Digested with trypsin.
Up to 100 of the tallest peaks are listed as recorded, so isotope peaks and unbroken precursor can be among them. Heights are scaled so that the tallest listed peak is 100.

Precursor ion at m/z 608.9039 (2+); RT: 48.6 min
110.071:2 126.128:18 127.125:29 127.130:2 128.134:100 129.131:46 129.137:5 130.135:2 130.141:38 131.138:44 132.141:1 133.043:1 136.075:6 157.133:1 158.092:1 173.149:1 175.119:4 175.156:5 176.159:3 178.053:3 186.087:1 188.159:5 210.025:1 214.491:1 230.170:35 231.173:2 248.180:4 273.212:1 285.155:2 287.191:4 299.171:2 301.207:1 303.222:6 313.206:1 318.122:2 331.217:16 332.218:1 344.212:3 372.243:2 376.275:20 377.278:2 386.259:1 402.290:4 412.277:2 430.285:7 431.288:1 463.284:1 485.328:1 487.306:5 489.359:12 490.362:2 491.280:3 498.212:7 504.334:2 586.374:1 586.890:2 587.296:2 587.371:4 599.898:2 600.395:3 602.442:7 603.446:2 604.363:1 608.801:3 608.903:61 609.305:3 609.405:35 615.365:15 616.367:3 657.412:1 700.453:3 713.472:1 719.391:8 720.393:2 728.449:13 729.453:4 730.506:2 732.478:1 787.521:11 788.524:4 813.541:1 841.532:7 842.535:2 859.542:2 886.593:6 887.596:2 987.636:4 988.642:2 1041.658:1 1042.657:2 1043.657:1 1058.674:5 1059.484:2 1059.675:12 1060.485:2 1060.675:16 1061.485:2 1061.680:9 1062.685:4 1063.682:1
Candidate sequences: {"(tmt)-AALTAALK(tmt)": "probable, 95%"}
Mods: a TMT 6/10/11-plex tag on the N-terminus and a TMT 6/10/11-plex tag on K8 | Error: -2.0 ppm | Matched intensity: 67% | Cleavages seen: 7 of 7 | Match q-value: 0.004 | Observed mass: 1215.793 Da | Order not shown by the fragments: none
Peak annotations: 126.128: tag reporter; 127.125: tag reporter; 127.130: tag reporter; 128.134: tag reporter; 129.131: tag reporter; 129.137: tag reporter; 130.135: tag reporter; 130.141: tag reporter; 131.138: tag reporter; 132.141: tag reporter 13C; 230.170: whole tag; 231.173: whole tag 13C; 273.212: a1; 301.207: b1; 372.243: b2; 376.275: y1; 377.278: y1 13C; 485.328: b3; 489.359: y2; 490.362: y2 13C; 586.374: b4; 599.898: precursor-18^2+; 600.395: precursor-17^2+; 608.903: precursor^2+; 609.405: precursor^2+ 13C; 657.412: b5; 700.453: a6; 728.449: b6; 729.453: b6 13C; 732.478: y5; 813.541: a7; 841.532: b7; 842.535: b7 13C
Likely interfering peptide: (tmt)-TVGQLLK(tmt) (2+), giving 430.285: b2; 487.306: b3; 602.442: y3; 615.365: b4; 787.521: y5; 886.593: y6